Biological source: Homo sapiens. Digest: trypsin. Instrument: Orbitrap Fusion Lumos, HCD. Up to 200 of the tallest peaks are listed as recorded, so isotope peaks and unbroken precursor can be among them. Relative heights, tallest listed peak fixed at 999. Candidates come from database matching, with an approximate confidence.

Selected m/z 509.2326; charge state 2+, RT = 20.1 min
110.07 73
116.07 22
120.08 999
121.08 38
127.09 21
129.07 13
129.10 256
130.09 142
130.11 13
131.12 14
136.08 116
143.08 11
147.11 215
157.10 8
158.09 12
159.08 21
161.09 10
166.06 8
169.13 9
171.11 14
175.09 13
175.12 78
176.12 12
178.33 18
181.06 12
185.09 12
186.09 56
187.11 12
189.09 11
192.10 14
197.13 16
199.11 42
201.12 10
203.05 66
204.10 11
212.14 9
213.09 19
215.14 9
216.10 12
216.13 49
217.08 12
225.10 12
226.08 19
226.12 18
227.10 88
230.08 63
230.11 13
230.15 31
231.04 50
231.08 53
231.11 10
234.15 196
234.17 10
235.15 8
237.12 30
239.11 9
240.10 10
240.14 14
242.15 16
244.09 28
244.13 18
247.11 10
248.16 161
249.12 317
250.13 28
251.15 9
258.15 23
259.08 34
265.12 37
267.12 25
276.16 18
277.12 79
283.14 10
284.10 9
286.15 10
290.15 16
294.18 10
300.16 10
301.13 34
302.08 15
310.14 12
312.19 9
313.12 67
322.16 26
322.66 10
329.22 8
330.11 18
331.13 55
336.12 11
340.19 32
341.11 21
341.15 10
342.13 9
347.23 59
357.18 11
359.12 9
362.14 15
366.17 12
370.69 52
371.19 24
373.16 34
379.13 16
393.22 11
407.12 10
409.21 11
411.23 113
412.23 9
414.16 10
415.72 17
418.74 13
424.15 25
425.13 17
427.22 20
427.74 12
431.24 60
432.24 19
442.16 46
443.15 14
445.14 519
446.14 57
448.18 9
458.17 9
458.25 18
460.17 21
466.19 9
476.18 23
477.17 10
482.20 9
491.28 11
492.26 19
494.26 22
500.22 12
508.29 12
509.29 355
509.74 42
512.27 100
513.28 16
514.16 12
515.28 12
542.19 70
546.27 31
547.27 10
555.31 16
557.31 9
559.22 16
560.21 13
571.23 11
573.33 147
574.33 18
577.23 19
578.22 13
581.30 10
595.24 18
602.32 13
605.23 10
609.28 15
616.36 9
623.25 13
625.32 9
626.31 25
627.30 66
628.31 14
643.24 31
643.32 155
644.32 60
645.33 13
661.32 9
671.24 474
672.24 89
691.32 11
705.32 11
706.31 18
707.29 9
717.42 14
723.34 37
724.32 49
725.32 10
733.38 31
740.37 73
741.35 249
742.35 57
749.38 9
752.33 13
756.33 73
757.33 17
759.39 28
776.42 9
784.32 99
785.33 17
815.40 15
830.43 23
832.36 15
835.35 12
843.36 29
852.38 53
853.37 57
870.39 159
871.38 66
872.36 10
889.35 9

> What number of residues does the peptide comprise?
It contains 9 residues.

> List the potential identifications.
M(+15.99)E(-18.01)ADPELSK
Posterior probability: 90%
Alternatives: nothing close

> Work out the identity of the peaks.
b4: 445.14
b6: 671.24
y1-H2O: 129.10
y1: 147.11
y2: 234.15
y5: 573.33
y1-NH3: 130.09
b7: 784.32
b6 iso1: 672.24
a7: 756.33
b5: 542.19
y3: 347.23
b4 iso1: 446.14
y2-H2O: 216.13
b2: 259.08
internal-PEL: 340.19
a6: 643.24
y7: 759.39
internal-PELS: 427.22
b3: 330.11
y5 iso1: 574.33
a7 iso1: 757.33
b7 iso1: 785.33
y5-H2O: 555.31
y1-H2O iso1: 130.11
precursor-H2O(2+): 500.22
internal-DPE: 342.13
y2 iso1: 235.15
y3-H2O: 329.22

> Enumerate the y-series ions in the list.
y1, y2, y3, y5 and y7.

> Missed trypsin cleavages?
Missed cleavages: none.

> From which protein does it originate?
U5 small nuclear ribonucleoprotein 200 kDa helicase (SNRNP200, O75643), residues 350 to 358.